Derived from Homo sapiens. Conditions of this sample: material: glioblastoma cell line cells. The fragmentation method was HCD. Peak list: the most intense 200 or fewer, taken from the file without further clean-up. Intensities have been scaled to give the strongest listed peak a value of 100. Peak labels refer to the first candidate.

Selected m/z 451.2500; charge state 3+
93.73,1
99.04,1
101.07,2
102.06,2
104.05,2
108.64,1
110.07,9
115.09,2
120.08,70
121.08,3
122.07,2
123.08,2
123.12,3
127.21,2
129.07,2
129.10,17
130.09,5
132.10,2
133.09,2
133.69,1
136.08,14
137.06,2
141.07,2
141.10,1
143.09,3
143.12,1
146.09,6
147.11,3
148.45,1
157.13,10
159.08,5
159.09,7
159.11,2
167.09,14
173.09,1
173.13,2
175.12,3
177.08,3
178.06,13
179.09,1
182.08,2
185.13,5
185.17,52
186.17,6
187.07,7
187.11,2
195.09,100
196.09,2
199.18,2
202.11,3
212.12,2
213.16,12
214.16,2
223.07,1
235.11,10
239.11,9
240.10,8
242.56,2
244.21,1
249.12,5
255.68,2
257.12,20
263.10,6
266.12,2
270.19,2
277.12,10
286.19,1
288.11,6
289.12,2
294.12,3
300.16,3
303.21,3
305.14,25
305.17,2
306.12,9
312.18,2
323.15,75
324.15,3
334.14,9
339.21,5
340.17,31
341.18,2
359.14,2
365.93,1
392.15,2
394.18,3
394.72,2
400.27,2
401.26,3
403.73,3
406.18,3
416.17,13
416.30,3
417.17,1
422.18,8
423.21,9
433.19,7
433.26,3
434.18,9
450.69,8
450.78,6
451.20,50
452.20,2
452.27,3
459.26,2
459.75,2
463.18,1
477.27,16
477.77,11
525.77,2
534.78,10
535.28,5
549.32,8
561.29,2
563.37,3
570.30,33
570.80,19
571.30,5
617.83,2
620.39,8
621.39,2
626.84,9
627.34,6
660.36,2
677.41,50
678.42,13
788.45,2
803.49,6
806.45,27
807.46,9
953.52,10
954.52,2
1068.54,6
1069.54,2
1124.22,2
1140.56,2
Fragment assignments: {"147.11": "y1+ +K", "303.21": "y2+ +R", "416.30": "y3+ +L", "563.37": "y4+ +F", "620.39": "y5+ +G", "677.41": "y6+ +G", "339.21": "y6++", "806.45": "y7+ +E", "403.73": "y7++", "953.52": "y8+ +F", "477.27": "y8++", "1068.54": "y9+ +D", "534.78": "y9++", "570.30": "y10++ +A", "626.84": "y11++ +L", "213.16": "b2+ +VL", "129.10": "y1-H2O+", "130.09": "y1-NH3+", "286.19": "y2-NH3+", "788.45": "y7-H2O+", "394.72": "y7-H2O++", "525.77": "y9-H2O++", "561.29": "y10-H2O++", "617.83": "y11-H2O++", "185.17": "a2+", "300.16": "LAD internal", "334.14": "ADF internal", "463.18": "ADFE internal", "102.06": "imm E", "120.08": "imm F", "121.08": "imm F 13C", "186.17": "a2+ 13C", "214.16": "b2+ 13C", "477.77": "y8++ 13C", "535.28": "y9++ 13C", "570.80": "y10++ 13C", "571.30": "y10++ 13C2", "621.39": "y5+ 13C", "627.34": "y11++ 13C", "807.46": "y7+ 13C", "954.52": "y8+ 13C", "1069.54": "y9+ 13C"}
Peptide candidates: {"VLADFEGGFLRK": "99%"}
PTMs: none
Formula: C63H98N16O17
Protein match: 5'(3')-deoxyribonucleotidase, mitochondrial (NT5M, Q9NPB1)
Position in protein: 45-56
Organism: Homo sapiens
Precursor neutral mass: 1350.728 Da
Residues whose order the peaks leave open: none